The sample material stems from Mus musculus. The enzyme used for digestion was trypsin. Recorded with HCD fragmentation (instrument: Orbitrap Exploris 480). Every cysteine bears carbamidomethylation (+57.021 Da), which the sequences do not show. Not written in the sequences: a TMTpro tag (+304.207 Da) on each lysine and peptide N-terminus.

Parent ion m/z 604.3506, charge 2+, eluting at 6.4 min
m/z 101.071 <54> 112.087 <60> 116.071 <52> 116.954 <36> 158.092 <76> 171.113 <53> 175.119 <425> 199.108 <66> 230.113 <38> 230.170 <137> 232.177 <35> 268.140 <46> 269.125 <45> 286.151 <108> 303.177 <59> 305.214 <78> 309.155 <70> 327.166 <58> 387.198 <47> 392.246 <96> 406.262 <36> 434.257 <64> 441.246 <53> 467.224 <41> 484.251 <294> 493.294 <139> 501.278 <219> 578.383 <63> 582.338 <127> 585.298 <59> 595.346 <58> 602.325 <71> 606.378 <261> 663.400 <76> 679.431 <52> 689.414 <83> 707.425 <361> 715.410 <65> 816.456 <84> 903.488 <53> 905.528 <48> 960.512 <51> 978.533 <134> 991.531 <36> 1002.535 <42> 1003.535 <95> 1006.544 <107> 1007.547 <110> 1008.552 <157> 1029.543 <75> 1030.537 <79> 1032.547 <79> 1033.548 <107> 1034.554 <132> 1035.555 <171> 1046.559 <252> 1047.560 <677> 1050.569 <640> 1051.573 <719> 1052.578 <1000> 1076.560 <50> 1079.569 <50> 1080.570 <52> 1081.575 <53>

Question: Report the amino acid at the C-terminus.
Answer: Arginine, i.e. R.

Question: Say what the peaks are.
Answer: 175.119 = y1; 303.177 = y2; 501.278 = y4; 602.325 = y5; 715.410 = y6; 816.456 = y7; 392.246 = b1; 493.294 = b2; 606.378 = b3; 707.425 = b4; 905.528 = b6; 158.092 = y1-NH3; 286.151 = y2-NH3; 387.198 = y3-NH3; 484.251 = y4-NH3; 585.298 = y5-NH3; 689.414 = b4-H2O; 578.383 = a3; 679.431 = a4; 595.346 = precursor-H2O++; 309.155 = internal-PTQ-H2O; 327.166 = internal-PTQ; 101.071 = Imm-Q; 112.087 = Imm-R-NH3; 305.214 = cleaved tag

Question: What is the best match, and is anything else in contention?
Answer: STLTPTQR
Posterior probability: 99%

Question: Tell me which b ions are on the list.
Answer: b1, b2, b3, b4 and b6.

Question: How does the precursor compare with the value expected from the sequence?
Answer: Against the calculated m/z of 604.3519, the error is -2.2 ppm.

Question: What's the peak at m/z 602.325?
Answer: At m/z 602.325: y5, corresponding to the last 5 residues (TPTQR), charge 1+.